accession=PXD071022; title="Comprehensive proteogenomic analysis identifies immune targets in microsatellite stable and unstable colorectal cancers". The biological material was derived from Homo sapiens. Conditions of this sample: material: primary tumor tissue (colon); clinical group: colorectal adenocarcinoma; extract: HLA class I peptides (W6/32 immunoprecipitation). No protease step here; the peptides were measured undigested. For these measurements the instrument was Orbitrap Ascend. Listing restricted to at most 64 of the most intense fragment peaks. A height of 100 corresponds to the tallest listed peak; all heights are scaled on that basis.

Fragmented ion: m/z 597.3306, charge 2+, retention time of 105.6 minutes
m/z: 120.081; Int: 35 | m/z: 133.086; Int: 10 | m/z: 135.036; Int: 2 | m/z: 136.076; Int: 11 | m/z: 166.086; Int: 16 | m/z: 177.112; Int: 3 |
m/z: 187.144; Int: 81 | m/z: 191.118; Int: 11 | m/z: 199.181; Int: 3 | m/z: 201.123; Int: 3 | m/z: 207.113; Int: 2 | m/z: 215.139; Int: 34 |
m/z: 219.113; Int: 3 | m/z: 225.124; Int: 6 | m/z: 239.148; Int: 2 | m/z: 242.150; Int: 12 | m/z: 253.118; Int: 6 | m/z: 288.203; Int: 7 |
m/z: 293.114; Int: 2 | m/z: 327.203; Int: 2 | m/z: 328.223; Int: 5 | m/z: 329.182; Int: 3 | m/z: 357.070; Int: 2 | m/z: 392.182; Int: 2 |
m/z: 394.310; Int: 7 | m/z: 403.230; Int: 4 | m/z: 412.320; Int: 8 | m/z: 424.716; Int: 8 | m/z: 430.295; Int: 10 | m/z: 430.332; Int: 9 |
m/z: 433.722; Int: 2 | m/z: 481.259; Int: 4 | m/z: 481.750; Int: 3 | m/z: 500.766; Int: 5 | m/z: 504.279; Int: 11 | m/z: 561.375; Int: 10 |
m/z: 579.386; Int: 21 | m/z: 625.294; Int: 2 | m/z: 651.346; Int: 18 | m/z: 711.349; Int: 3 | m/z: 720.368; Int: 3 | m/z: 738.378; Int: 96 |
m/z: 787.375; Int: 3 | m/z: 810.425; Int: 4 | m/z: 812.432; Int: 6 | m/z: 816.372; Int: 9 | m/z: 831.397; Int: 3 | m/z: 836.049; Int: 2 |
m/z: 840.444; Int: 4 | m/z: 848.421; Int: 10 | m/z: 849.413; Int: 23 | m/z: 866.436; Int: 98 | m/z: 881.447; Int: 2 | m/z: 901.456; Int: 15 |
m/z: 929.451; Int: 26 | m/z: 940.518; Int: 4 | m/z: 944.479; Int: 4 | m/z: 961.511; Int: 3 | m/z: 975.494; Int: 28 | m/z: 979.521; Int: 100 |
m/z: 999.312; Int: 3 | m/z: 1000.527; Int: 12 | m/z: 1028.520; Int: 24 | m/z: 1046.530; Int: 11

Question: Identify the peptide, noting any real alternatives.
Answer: TLIQSFTDRL
Confidence: almost certain, 99%

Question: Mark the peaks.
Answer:
979.521: y8
866.436: y7
738.378: y6
187.144: a2
120.081: F immonium
215.139: b2
849.413: y7-NH3
651.346: y5
242.150: int IQ
504.279: y4
848.421: y7-H2O
424.716: y7-H2O(2+)
288.203: y2
328.223: b3
403.230: y3
481.259: y8-H2O(2+)
961.511: y8-H2O
481.750: y8-NH3(2+)
720.368: y6-H2O
329.182: int IQS
433.722: y7(2+)